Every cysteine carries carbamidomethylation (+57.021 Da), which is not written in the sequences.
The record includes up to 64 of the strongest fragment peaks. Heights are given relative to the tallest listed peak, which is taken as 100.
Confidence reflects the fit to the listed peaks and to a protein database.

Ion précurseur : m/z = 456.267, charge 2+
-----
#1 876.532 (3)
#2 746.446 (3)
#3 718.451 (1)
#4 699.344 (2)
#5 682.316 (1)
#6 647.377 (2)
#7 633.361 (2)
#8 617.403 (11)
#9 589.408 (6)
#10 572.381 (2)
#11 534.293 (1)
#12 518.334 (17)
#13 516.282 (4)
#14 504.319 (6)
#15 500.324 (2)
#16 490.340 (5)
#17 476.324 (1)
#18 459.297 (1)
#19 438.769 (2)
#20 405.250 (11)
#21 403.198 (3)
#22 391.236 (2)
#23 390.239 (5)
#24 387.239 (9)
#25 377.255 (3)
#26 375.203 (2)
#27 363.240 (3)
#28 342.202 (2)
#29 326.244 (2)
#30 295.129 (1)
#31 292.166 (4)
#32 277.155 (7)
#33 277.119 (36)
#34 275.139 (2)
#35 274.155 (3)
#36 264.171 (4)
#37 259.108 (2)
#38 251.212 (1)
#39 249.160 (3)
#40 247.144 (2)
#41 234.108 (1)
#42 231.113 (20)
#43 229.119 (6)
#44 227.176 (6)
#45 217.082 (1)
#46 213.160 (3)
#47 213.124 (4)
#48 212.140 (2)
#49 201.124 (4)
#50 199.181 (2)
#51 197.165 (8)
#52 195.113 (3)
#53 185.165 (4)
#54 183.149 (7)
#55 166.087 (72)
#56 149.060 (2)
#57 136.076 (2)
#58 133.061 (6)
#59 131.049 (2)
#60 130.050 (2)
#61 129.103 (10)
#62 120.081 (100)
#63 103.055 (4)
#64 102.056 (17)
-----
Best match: KYILVEF
Estimated confidence: 95%
Bond coverage: 5 of 6
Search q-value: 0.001
Observed mass: 910.519 Da
Termini: one end was not made by the enzyme
Residues the ladder does not order: K1-Y2
Peak identities:
-----
#1 876.532 (3) n/a
#2 746.446 (3) b6
#3 718.451 (1) a6
#4 699.344 (2) n/a
#5 682.316 (1) n/a
#6 647.377 (2) n/a
#7 633.361 (2) n/a
#8 617.403 (11) b5
#9 589.408 (6) a5
#10 572.381 (2) n/a
#11 534.293 (1) n/a
#12 518.334 (17) b4
#13 516.282 (4) n/a
#14 504.319 (6) n/a
#15 500.324 (2) b4-H2O
#16 490.340 (5) a4
#17 476.324 (1) n/a
#18 459.297 (1) n/a
#19 438.769 (2) n/a
#20 405.250 (11) b3
#21 403.198 (3) n/a
#22 391.236 (2) n/a
#23 390.239 (5) int YIL
#24 387.239 (9) b3-H2O
#25 377.255 (3) a3
#26 375.203 (2) n/a
#27 363.240 (3) n/a
#28 342.202 (2) int LVE
#29 326.244 (2) int ILV
#30 295.129 (1) y2
#31 292.166 (4) b2
#32 277.155 (7) int YI
#33 277.119 (36) y2-H2O
#34 275.139 (2) b2-NH3
#35 274.155 (3) b2-H2O
#36 264.171 (4) a2
#37 259.108 (2) n/a
#38 251.212 (1) n/a
#39 249.160 (3) int YI-CO
#40 247.144 (2) n/a
#41 234.108 (1) n/a
#42 231.113 (20) n/a
#43 229.119 (6) int VE
#44 227.176 (6) int IL
#45 217.082 (1) n/a
#46 213.160 (3) int LV
#47 213.124 (4) n/a
#48 212.140 (2) n/a
#49 201.124 (4) int VE-CO
#50 199.181 (2) int IL-CO
#51 197.165 (8) n/a
#52 195.113 (3) n/a
#53 185.165 (4) int LV-CO
#54 183.149 (7) n/a
#55 166.087 (72) y1
#56 149.060 (2) n/a
#57 136.076 (2) immonium Y
#58 133.061 (6) n/a
#59 131.049 (2) n/a
#60 130.050 (2) n/a
#61 129.103 (10) n/a
#62 120.081 (100) immonium F
#63 103.055 (4) n/a
#64 102.056 (17) immonium E
-----

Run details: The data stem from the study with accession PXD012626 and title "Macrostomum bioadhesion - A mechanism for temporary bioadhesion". The sample was taken from Macrostomum lignano. Sample details: strain: DV1; material: tail tissue; extract: deglycosylated. Digestion protease: Lys-N. Acquisition details: instrument Q Exactive, fragmentation HCD.